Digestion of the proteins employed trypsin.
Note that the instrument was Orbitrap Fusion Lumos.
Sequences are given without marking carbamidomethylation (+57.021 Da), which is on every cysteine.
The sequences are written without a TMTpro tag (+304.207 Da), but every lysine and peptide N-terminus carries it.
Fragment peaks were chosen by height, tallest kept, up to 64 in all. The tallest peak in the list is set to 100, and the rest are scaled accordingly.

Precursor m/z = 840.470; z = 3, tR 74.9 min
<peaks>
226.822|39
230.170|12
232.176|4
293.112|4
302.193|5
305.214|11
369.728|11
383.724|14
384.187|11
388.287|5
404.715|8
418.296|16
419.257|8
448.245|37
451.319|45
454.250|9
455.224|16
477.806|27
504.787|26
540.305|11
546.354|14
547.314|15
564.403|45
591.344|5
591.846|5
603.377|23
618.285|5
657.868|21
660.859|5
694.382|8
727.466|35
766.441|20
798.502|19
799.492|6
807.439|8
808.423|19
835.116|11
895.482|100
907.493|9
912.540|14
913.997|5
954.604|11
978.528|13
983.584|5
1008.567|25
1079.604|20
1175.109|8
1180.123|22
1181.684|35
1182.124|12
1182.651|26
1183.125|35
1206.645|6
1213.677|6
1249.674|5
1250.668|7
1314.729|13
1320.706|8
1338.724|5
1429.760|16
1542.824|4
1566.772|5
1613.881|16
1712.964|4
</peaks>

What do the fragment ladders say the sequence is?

At charge 3+, a precursor m/z of 840.470 gives a neutral mass of 2518.388 Da.

The y series goes from the C-terminus, and its starting value is water plus a proton (19.018):
y1 451.319: +432.301 = K(+304.21)
y2 564.403: +113.084 = L/I
y3 727.466: +163.063 = Y
y4 798.502: +71.036 = A
y5 912.540: +114.038 = N
y6 983.584: +71.044 = A
y8 1181.684: +198.100 = tentatively P + T, order unknown
What remains between the final y ion and the whole peptide (MH+)? 1337.71 = an open gap

The b series is read from the N-terminus and starts from a proton (1.007):
b1 418.296: +417.289 = L/I with the terminal +304.21
b2 546.354: +128.058 = Q
b3 603.377: +57.023 = G
b4 766.441: +163.064 = Y
b5 895.482: +129.041 = E
b6 1008.567: +113.085 = L/I
b7 1079.604: +71.037 = A
b ion 1338.724: +259.120 = an open gap

These steps get as far as LQGYELA<gap 259.120><gap 198.100>ANAYLK, leaving the gaps open. L is written for L/I.

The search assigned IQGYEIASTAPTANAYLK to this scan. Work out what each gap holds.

The gap of 259.120 is STA, calculated 259.117.
The gap of 198.100 is PT, calculated 198.100.
Peptide mass: 2518.393 Da (calculated).

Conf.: 99%
Annotation: int YE 293.112 | whole tag 305.214 | int PTAN 384.187 | b1 418.296 | y1 451.319 | int PTANA 455.224 | b2 546.354 | y2 564.403 | y8^2 591.344 | y8^2 iso1 591.846 | b3 603.377 | int PTANAY 618.285 | y3 727.466 | b4 766.441 | y4 798.502 | b5 895.482 | y5 912.540 | y16-H2O^2 978.528 | y6 983.584 | b6 1008.567 | b7 1079.604 | y8 1181.684 | b9-H2O 1249.674 | b9-NH3 1250.668 | b10-H2O 1320.706 | b10 1338.724